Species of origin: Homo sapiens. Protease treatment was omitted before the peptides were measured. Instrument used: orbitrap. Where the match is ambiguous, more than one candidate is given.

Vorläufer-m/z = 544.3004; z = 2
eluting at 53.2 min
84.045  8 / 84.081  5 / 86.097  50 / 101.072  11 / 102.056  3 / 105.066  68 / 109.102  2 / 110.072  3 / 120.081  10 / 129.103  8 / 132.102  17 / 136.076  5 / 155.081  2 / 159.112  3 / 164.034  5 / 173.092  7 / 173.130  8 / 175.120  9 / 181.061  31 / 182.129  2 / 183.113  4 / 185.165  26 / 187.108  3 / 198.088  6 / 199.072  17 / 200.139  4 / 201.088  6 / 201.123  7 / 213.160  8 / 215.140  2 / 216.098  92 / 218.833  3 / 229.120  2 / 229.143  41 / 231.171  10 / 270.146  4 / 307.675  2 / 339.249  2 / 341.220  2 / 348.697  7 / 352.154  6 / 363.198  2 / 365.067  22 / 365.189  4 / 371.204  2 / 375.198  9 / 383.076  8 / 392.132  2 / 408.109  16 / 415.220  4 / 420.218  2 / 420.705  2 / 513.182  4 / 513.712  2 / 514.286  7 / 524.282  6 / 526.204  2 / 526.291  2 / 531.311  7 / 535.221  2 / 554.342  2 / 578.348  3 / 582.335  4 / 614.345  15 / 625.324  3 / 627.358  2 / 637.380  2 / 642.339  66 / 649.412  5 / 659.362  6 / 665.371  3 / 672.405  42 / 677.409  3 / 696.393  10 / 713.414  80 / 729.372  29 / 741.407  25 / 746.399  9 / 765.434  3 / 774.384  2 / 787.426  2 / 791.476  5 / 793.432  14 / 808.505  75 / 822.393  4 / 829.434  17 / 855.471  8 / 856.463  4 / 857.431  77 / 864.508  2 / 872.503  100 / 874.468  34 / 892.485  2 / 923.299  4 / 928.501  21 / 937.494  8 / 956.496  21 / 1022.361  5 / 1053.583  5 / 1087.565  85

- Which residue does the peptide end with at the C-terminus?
  L/I, that is, leucine or isoleucine.

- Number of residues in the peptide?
  The peptide is 9 residues long.

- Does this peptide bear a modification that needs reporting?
  Yes - oxidation on M6.

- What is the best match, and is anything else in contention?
  * SQPRIM[Oxidation]QVI	highly likely

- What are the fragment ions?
  84.045 (imm. Q-NH3); 86.097 (imm. L/I); 101.072 (imm. Q); 132.102 (y1); 198.088 (b2-H2O); 199.072 (b2-NH3); 213.160 (y2-H2O); 216.098 (b2); 231.171 (y2); 341.220 (y3-H2O); 365.189 (b6 2+); 420.218 (b7-H2O 2+); 420.705 (b7-NH3 2+); 554.342 (a5); 582.335 (b5); 642.339 (int(PRIM[Oxidation]Q)); 665.371 (b6-CH4SO); 729.372 (b6); 741.407 (int(PRIM[Oxidation]QV)); 793.432 (b7-CH4SO); 808.505 (y7-CH4SO); 829.434 (a7); 855.471 (y7-NH3); 857.431 (b7); 872.503 (y7); 928.501 (a8); 956.496 (b8)